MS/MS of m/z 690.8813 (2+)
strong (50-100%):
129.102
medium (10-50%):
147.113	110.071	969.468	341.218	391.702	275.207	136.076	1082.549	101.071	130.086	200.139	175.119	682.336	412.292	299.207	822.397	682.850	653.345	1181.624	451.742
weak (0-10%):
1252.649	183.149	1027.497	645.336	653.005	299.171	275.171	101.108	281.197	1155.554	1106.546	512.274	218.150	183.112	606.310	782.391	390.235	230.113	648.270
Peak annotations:
| m/z | ion |
|---|---|
| 101.11 | a1+ |
| 129.10 | y1-H2O+ |
| 130.09 | y1-NH3+ |
| 147.11 | y1+ |
| 183.11 | b2-NH3+ |
| 200.14 | b2+ |
| 275.21 | y2+ |
| 281.20 | b3-H2O+ |
| 299.21 | b3+ |
| 390.24 | y3+ |
| 412.29 | b4+ |
| 606.31 | y5+ |
| 645.34 | b6-NH3+ |
| 822.40 | y7+ |
| 969.47 | y8+ |
| 1082.55 | y9+ |
| 1106.55 | b10+ |
| 1181.62 | y10+ |
| 1252.65 | y11+ |
Candidates, best first:
1. KAVLFCLSEDKK	0.99
PTMs: none
Chemical formula: C62H105N15O18S
Theoretical neutral mass: 1379.7483 Da
Mass error: -0.2 ppm
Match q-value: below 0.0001
Source protein: Cofilin-1 (CFL1, P23528)
Location: 34-45
Species: Homo sapiens
Neutral mass: 1379.748 Da

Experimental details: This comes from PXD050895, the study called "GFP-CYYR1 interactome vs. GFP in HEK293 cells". Species of origin: Homo sapiens. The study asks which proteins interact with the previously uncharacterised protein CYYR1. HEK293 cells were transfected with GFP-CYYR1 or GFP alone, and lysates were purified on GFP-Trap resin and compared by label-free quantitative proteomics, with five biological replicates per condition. Conditions of this sample: strain: HEK293; material: cell lysate; extract: GFP-Trap affinity pull-down. Enzyme used for proteolysis: trypsin. Peptides were fragmented with HCD and the spectra were recorded on Q Exactive HF-X.